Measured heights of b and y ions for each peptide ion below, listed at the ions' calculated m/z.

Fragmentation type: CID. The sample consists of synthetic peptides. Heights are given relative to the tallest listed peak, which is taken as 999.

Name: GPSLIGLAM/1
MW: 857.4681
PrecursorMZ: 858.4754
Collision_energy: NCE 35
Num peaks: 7
355.198 53 b_4+
468.282 191 b_5+
504.285 85 y_5+
525.303 181 b_6+
617.369 42 y_6+
638.387 638 b_7+
709.424 999 b_8+

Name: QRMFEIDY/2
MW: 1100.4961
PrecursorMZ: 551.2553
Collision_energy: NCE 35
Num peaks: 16
182.081 250 y_1+
285.167 50 b_2+
297.108 659 y_2+
346.663 20 b_5++
403.205 60 b_6++
410.192 140 y_3+
416.207 40 b_3+
460.718 999 b_7++
487.226 10 y_7++
539.235 70 y_4+
563.276 120 b_4+
686.303 30 y_5+
692.318 300 b_5+
805.403 879 b_6+
817.344 50 y_6+
920.429 529 b_7+

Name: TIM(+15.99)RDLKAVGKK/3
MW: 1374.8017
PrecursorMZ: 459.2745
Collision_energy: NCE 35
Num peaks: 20
147.113 65 y_1+
215.139 26 b_2+
275.208 26 y_2+
315.719 39 y_6++
332.229 39 y_3+
372.261 999 y_7++
429.774 26 y_8++
431.298 78 y_4+
437.744 779 b_7++
473.263 39 b_8++
502.335 363 y_5+
518.276 13 b_4+
522.797 104 b_9++
551.308 52 b_10++
581.342 182 y_10++
615.355 623 b_11++
630.430 26 y_6+
633.302 934 b_5+
746.387 91 b_6+
874.482 13 b_7+

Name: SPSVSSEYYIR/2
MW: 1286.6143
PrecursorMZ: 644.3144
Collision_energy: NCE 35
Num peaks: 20
185.092 10 b_2+
272.124 40 b_3+
288.203 40 y_2+
371.193 60 b_4+
451.266 80 y_3+
458.225 40 b_5+
459.222 10 y_7++
508.756 20 y_8++
552.272 30 y_9++
600.798 160 y_10++
614.330 140 y_4+
674.299 30 b_7+
743.372 110 y_5+
830.404 290 y_6+
837.362 30 b_8+
917.436 999 y_7+
1000.426 30 b_9+
1016.505 110 y_8+
1103.537 160 y_9+
1113.510 50 b_10+

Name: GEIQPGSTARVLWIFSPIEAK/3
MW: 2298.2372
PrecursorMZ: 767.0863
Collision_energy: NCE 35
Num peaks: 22
300.155 40 b_3+
428.214 40 b_4+
545.800 30 y_9++
548.791 30 b_11++
557.329 40 y_5+
605.333 100 b_12++
644.361 110 y_6+
698.373 180 b_13++
754.915 240 b_14++
791.430 230 y_7+
815.969 20 y_14++
828.449 130 b_15++
859.485 10 y_15++
871.965 60 b_16++
887.996 30 y_16++
904.514 100 y_8+
936.523 999 y_17++
1000.552 90 y_18++
1041.555 30 b_19++
1057.094 30 y_19++
1090.593 120 y_9+
1209.659 30 b_12+

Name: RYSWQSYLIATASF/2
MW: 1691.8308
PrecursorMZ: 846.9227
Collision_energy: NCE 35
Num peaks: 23
324.155 92 y_3+
407.204 69 b_3+
486.222 11 b_7++
496.240 299 y_5+
542.764 34 b_8++
593.283 34 b_4+
599.306 207 b_9++
609.324 138 y_6+
634.825 23 b_10++
685.349 195 b_11++
721.342 161 b_5+
722.408 161 y_7+
764.383 34 b_13++
808.374 126 b_6+
885.472 34 y_8+
971.437 241 b_7+
972.504 138 y_9+
1084.521 344 b_8+
1100.562 46 y_10+
1197.605 999 b_9+
1268.642 11 b_10+
1286.642 11 y_11+
1369.690 310 b_11+